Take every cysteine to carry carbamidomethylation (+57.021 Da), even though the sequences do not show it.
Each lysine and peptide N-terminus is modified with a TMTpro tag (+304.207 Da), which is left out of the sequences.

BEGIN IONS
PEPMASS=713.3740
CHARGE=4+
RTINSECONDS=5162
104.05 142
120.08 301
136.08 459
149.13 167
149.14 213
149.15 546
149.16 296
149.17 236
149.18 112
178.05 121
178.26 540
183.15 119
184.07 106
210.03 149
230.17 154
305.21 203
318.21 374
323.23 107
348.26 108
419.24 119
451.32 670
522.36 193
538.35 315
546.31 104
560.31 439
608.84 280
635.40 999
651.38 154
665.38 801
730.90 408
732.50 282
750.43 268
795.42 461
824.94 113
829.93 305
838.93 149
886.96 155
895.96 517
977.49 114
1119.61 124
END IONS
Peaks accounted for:
m/z 104.05: imm. M
m/z 120.08: imm. F
m/z 136.08: imm. Y
m/z 305.21: cleaved tag
m/z 318.21: y3++
m/z 451.32: y1
m/z 538.35: y2
m/z 560.31: b7++
m/z 608.84: b8++
m/z 635.40: y3
m/z 665.38: b9++
m/z 730.90: b10++
m/z 750.43: y4
m/z 795.42: b11++
m/z 829.93: b12-H2O++
m/z 838.93: b12++
m/z 886.96: b13-H2O++
m/z 895.96: b13++
m/z 977.49: b14++
m/z 1119.61: b7
Top candidate: YREVN[-17.0265]GLPIMESNYFDPSK
ID confidence: 65%
Next best: none
Observed mass: 2849.467 Da

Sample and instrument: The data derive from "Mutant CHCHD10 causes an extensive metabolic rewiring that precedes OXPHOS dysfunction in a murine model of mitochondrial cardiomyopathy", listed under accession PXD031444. This one is from Mus musculus. The sample: material: heart. The sample was digested using trypsin. Data were collected with HCD fragmentation on Orbitrap Fusion Lumos.